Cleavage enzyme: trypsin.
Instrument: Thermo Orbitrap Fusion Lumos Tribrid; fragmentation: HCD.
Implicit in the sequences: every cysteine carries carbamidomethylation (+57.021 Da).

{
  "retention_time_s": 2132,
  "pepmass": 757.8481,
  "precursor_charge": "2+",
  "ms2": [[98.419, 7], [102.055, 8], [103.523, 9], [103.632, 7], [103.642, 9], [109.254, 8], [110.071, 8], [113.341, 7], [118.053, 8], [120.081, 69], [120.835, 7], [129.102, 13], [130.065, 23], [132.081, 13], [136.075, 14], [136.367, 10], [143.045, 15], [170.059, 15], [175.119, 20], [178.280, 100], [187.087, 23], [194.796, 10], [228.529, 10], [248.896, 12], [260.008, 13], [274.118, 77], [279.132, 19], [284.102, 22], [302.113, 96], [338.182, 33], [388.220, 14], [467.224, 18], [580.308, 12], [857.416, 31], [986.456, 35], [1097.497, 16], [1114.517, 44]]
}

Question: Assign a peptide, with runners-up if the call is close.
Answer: DWVQENYLEYR
Probability: 0.99
Lower-ranked matches: n/a

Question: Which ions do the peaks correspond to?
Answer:
102.055: Imm-E
136.075: Imm-Y
175.119: y1
274.118: a2
284.102: b2-H2O
302.113: b2
338.182: y2
467.224: y3
580.308: y4
857.416: y6
986.456: y7
1097.497: y8-NH3
1114.517: y8

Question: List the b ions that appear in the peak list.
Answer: b2.

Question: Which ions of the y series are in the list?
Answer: y1, y2, y3, y4, y6, y7 and y8.